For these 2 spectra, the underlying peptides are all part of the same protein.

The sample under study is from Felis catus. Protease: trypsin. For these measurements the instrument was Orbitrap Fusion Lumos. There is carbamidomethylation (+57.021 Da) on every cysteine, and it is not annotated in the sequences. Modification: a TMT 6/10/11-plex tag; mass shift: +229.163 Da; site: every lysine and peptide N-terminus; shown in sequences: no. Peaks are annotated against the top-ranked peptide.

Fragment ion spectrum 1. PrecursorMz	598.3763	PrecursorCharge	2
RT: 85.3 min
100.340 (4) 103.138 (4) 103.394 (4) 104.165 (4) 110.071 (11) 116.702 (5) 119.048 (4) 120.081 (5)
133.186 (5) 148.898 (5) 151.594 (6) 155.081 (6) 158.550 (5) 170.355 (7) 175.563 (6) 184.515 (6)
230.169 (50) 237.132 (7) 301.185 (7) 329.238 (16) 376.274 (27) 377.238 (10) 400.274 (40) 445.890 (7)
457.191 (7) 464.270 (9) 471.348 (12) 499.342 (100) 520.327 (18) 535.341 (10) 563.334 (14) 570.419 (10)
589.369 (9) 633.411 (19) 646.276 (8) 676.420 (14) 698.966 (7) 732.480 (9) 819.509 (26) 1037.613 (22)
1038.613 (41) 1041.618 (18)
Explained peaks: 376.274 -> y1 +K, 520.327 -> y3 +GS, 633.411 -> y4 +L, 732.480 -> y5 +V, 819.509 -> y6 +S, 377.238 -> b1 +F, 464.270 -> b2 +S, 563.334 -> b3 +V, 676.420 -> b4 +L, 535.341 -> a3, 589.369 -> prec-H2O^2+, 120.081 -> Imm-F, 230.169 -> intact tag
Interpretation: FSVLGSK
Match confidence: near certain

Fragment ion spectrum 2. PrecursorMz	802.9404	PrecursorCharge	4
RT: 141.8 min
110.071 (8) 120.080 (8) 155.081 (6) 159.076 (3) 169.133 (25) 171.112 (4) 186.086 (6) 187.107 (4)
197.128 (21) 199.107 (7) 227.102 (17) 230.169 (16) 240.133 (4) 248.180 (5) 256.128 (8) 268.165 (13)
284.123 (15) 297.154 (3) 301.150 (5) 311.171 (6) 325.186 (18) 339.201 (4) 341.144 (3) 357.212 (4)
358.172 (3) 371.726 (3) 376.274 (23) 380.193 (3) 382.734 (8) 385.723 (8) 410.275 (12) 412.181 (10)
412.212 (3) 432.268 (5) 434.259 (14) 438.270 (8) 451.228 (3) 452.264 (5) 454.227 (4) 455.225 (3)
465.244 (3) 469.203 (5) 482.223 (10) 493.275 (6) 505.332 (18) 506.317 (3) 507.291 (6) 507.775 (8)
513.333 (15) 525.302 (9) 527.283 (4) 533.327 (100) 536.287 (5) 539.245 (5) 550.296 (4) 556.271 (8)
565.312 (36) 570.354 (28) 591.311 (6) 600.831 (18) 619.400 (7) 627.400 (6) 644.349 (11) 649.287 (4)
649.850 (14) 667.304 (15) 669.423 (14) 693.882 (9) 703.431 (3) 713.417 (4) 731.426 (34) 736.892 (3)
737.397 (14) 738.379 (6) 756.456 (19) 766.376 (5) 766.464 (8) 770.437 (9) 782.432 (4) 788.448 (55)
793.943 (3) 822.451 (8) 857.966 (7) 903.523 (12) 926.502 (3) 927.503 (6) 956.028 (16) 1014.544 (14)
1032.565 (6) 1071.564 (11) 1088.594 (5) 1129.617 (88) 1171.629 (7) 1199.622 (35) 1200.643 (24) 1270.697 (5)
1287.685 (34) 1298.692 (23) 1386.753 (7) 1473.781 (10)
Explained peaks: 376.274 -> y1 +K, 513.333 -> y2 +H, 570.354 -> y3 +G, 669.423 -> y4 +V, 756.456 -> y5 +S, 903.523 -> y6 +F, 452.264 -> y6^2+, 1032.565 -> y7 +E, 1129.617 -> y8 +P, 565.312 -> y8^2+, 600.831 -> y9^2+ +A, 1287.685 -> y10 +S, 644.349 -> y10^2+, 1386.753 -> y11 +V, 693.882 -> y11^2+, 1473.781 -> y12 +S, 737.397 -> y12^2+, 793.943 -> y13^2+ +L, 822.451 -> y14^2+ +G, 857.966 -> y15^2+ +A, 956.028 -> y17^2+ +PV, 434.259 -> b2 +FG, 533.327 -> b3 +V, 731.426 -> b5 +PT, 788.448 -> b6 +G, 1014.544 -> b8 +PE, 1071.564 -> b9 +G, 1199.622 -> b10 +Q, 1298.692 -> b11 +V, 507.775 -> y7-H2O^2+, 713.417 -> b5-H2O, 770.437 -> b6-H2O, 505.332 -> a3, 703.431 -> a5, 1171.629 -> a10, 1270.697 -> a11, 155.081 -> int(GP), 159.076 -> int(TG), 169.133 -> int(VP-CO), 171.112 -> int(VA), 186.086 -> int(GQ), 187.107 -> int(SV), 197.128 -> int(VP), 199.107 -> int(PT), 227.102 -> int(PE), 256.128 -> int(PTG), 268.165 -> int(PVA), 284.123 -> int(GPE), 325.186 -> int(QVP), 341.144 -> int(GPEG), 357.212 -> int(GLSV), 412.181 -> int(PEGQ), 438.270 -> int(PVAGL), 482.223 -> int(PTGPE), 525.302 -> int(PVAGLS), 539.245 -> int(PTGPEG), 110.071 -> Imm-H, 120.080 -> Imm-F, 230.169 -> intact tag
Interpretation: FGVPTGPEGQVPVAGLSVSAPEFSVGHK
Match confidence: near certain

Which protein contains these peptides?
AHNAK nucleoprotein (AHNAK, A0ABI8ARF9).